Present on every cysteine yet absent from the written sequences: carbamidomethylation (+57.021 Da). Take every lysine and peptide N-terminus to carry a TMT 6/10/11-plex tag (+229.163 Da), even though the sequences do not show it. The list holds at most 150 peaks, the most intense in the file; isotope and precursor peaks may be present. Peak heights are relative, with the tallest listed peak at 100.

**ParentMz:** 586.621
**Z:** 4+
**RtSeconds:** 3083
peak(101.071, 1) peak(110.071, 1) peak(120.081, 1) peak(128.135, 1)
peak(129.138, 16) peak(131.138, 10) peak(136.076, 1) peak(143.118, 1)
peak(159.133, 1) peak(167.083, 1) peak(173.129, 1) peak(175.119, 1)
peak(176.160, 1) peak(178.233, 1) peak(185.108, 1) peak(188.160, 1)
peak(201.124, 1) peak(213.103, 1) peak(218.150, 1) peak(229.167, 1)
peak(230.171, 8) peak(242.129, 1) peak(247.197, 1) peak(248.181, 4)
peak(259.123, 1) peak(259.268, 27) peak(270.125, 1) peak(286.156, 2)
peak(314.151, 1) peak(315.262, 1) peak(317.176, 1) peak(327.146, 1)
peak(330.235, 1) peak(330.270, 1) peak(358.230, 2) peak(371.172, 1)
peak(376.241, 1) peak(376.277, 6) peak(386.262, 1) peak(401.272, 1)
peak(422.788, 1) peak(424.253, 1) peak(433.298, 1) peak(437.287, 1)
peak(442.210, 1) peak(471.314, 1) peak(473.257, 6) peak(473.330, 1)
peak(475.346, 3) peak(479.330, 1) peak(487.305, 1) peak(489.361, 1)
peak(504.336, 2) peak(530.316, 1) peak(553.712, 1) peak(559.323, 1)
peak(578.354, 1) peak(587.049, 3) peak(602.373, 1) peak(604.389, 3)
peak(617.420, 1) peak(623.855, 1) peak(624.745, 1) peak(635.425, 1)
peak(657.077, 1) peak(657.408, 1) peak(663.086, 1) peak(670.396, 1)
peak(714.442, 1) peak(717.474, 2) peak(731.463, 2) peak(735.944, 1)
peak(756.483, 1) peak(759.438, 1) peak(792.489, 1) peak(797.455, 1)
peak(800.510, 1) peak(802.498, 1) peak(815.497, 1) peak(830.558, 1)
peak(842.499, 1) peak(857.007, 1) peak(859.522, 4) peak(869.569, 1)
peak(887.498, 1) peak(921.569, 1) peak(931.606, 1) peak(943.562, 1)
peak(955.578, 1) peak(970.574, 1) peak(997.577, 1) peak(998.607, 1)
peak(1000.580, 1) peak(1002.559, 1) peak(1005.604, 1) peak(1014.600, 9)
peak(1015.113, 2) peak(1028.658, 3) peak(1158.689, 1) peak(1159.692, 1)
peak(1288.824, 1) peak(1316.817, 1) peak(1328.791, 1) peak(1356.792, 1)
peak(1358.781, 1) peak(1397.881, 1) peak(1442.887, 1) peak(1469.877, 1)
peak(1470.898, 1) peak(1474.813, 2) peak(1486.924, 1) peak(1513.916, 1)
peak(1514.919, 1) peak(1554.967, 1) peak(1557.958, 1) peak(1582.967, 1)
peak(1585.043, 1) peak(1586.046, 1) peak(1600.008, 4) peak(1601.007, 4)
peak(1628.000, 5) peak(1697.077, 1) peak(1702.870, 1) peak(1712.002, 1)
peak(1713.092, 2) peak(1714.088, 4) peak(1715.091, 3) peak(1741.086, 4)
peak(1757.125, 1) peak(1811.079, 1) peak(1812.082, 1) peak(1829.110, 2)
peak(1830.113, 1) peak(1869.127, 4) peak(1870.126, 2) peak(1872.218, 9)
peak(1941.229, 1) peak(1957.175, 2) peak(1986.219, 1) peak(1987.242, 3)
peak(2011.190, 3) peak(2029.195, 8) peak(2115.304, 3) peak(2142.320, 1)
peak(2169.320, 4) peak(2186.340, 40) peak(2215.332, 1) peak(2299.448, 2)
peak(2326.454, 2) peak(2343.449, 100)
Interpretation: QNEKKPTLIEVK
Probability: 90%
Molecular formula: C95[13C]16H191N21[15N]4O28 | Calculated mass: 2342.4709 Da | Matched intensity: 17% | Cleavages seen: 9 of 11 | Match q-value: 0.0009 | From protein: Transketolase (tkt, P45694) | Location: 234-245 | Taxon: Bacillus subtilis | Stretches of unproven order: E3-K5
Matched peaks:
* 101.07 = imm(Q)
* 128.14 = reporter
* 129.14 = reporter
* 131.14 = reporter
* 230.17 = tag ion
* 330.24 = a1
* 358.23 = b1
* 376.28 = y1
* 475.35 = y2
* 604.39 = y3
* 624.75 = y10+++
* 717.47 = y4
* 830.56 = y5
* 931.61 = y6
* 1028.66 = y7
* 1872.22 = y10

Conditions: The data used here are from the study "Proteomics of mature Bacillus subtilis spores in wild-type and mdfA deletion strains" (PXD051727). The analysed material came from Bacillus subtilis PY79. Experimental condition: strain: PY79; material: mature spores; extract: high pH reversed-phase peptide fraction; fraction: 5. Proteolysis was carried out with trypsin. Acquisition instrument: Orbitrap Fusion.